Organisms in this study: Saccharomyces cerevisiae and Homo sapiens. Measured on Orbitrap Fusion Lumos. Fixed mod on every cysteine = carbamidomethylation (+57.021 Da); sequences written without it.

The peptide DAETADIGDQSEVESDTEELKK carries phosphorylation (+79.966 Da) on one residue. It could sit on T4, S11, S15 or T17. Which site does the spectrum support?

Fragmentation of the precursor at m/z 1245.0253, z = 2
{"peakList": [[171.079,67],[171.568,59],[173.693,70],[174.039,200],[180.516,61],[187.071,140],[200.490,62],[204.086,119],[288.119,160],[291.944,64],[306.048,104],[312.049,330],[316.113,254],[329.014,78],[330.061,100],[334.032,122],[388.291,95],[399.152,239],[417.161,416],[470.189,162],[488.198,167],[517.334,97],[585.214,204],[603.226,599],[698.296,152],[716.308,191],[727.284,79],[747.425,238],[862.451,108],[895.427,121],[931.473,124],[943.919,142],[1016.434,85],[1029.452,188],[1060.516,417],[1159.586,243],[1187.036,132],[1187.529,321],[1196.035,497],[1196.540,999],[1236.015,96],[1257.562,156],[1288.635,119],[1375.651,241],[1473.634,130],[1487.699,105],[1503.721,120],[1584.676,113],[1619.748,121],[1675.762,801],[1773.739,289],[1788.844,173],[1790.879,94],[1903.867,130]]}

Compatible with y6 at 747.425 and y7 at 862.451: S15. Not compatible: T17. For y8 at 1029.452 and y10 at 1257.562, S15 gives a match and placement on S11 gives none. Placement on S15 fits b4 at 417.161, b6 at 603.226 and y15 at 1773.739; placement on T4 does not. The modification resides on S15; written in full, DAETADIGDQSEVES[+79.9663]DTEELKK.

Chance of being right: 98%
Annotation:
- 388.291: y3
- 517.334: y4
- 747.425: y6
- 862.451: y7
- 1029.452: y8
- 1257.562: y10
- 1473.634: y12
- 1773.739: y15
- 943.919: y16++
- 187.071: b2
- 316.113: b3
- 417.161: b4
- 488.198: b5
- 603.226: b6
- 716.308: b7
- 931.473: y8-H3PO4
- 1060.516: y9-H3PO4
- 1159.586: y10-H3PO4
- 1288.635: y11-H3PO4
- 1375.651: y12-H3PO4
- 1503.721: y13-H3PO4
- 1584.676: y13-NH3
- 1675.762: y15-H3PO4
- 1788.844: y16-H3PO4
- 1903.867: y17-H3PO4
- 399.152: b4-H2O
- 470.189: b5-H2O
- 585.214: b6-H2O
- 698.296: b7-H2O
- 288.119: a3
- 1196.035: prec-H3PO4++
- 1236.015: prec-H2O++
- 1196.540: prec-H3PO4++ isotope